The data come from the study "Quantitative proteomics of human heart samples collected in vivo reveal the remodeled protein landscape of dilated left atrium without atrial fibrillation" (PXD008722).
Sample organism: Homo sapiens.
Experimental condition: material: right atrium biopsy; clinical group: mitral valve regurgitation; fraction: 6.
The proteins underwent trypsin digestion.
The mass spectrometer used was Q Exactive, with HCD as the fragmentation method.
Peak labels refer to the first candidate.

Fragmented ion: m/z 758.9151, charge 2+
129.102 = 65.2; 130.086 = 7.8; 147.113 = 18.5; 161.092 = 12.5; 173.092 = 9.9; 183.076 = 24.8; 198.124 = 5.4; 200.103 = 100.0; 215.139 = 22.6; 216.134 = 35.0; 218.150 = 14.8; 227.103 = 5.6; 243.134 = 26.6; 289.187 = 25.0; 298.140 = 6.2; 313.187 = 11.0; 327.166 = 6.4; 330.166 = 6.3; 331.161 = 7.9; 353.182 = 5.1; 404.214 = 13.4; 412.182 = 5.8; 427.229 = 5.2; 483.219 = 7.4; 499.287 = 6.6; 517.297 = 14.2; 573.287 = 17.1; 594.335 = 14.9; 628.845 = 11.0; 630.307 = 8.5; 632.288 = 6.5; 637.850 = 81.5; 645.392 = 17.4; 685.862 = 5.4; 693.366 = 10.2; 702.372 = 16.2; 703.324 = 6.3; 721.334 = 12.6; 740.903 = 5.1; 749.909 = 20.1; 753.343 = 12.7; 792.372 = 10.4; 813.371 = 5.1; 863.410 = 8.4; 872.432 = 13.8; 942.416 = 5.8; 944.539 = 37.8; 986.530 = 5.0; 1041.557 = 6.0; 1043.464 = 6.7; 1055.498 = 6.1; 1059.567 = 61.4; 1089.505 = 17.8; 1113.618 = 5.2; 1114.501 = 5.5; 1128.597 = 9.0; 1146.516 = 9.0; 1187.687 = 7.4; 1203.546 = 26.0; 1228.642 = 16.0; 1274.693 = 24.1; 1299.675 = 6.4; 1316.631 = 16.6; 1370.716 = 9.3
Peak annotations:
  129.102 y(1)-H2O
  130.086 y(1)-NH3
  147.113 y(1)
  198.124 internal SK-H2O
  215.139 a(2)
  216.134 internal SK
  218.150 y(2)
  243.134 b(2)
  289.187 y(3)
  330.166 b(3)
  331.161 internal SKD
  404.214 y(4)
  499.287 y(5)-H2O
  517.297 y(5)
  573.287 b(5)
  594.335 y(11)++
  628.845 y(12)-H2O++
  630.307 b(6)
  637.850 y(12)++
  645.392 y(6)
  685.862 b(13)++
  693.366 y(13)-H2O++
  702.372 y(13)++
  749.909 precursor-H2O++
  872.432 b(8)
  944.539 y(9)
  1041.557 y(10)-H2O
  1059.567 y(10)
  1113.618 b(10)
  1228.642 b(11)
  1274.693 y(12)
  1299.675 b(12)
  1370.716 b(13)
Best hit: LESKDGEIKLDAAK (confidence 99%)
Formula: C65H113N17O24
Theoretical neutral mass: 1515.8144 Da
Precursor error: +0.8 ppm
Share of listed intensity explained: 63%
Backbone bonds with an ion: 12 of 13
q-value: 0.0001
Source protein: Delta-sarcoglycan (SGCD, Q92629)
Location: 226-239
Measured neutral mass: 1515.816 Da
Order not fixed by the main ion series: E7-I8